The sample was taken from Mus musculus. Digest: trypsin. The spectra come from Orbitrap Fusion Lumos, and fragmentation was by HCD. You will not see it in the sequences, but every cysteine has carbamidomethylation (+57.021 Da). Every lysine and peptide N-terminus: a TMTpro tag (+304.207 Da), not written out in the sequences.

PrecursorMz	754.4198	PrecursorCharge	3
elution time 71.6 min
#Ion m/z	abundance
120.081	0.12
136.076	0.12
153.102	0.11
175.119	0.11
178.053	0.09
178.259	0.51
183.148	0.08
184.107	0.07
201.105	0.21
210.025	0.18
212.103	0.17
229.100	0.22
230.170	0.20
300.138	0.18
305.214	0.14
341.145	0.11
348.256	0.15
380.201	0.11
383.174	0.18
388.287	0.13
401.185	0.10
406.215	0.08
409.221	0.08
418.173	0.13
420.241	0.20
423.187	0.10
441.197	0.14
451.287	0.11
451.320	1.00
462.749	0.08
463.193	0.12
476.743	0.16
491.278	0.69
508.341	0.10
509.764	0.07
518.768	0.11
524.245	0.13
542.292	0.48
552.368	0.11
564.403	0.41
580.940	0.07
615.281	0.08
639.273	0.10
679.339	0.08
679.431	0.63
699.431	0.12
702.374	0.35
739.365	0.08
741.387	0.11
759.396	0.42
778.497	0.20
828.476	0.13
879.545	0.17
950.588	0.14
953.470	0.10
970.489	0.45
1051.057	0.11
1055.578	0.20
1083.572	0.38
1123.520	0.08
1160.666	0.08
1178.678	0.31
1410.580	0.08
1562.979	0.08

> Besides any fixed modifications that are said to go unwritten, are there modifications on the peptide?
No modifications to list.

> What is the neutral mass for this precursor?
2260.238 Da, found by subtracting 1.00728 from the m/z and multiplying the difference by 3.

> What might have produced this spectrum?
DAPNGPNLPMATVDIK [99%]

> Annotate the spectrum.
m/z 184.107: internal PN-CO
m/z 201.105: internal PM-CO
m/z 212.103: internal PN
m/z 229.100: internal PM
m/z 300.138: internal PMA
m/z 305.214: cleaved tag
m/z 401.185: internal PMAT
m/z 420.241: b1
m/z 451.320: y1
m/z 491.278: b2
m/z 564.403: y2
m/z 615.281: internal PMATVD
m/z 679.431: y3
m/z 702.374: b4
m/z 741.387: b5-H2O
m/z 759.396: b5
m/z 778.497: y4
m/z 879.545: y5
m/z 950.588: y6
m/z 953.470: b7-NH3
m/z 970.489: b7
m/z 1055.578: a8
m/z 1083.572: b8
m/z 1160.666: y8-H2O
m/z 1178.678: y8

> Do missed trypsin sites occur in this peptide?
Count: 0.